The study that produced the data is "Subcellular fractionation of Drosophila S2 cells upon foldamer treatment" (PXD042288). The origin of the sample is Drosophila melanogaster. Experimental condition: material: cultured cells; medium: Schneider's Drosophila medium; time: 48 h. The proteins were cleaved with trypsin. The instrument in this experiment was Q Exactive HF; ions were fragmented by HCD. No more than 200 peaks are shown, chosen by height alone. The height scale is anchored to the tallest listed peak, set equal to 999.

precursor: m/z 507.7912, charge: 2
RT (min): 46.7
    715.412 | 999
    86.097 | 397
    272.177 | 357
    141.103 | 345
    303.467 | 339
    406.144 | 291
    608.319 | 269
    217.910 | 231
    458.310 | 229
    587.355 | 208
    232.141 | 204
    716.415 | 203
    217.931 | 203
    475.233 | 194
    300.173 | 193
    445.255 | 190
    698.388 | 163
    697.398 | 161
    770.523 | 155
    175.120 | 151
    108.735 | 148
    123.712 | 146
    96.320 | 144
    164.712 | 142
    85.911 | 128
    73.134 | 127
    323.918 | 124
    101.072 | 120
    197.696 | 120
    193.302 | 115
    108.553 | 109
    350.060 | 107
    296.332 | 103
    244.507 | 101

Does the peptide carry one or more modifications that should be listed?
No.

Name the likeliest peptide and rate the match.
LWQEGILR
Match probability: 99%

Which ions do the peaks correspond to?
715.412: y6, 86.097: immonium L/I, 272.177: a2, 458.310: y4, 587.355: y5, 716.415: y6 13C, 300.173: b2, 698.388: y6-NH3, 697.398: y6-H2O, 175.120: y1, 101.072: immonium Q

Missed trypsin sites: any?
None present.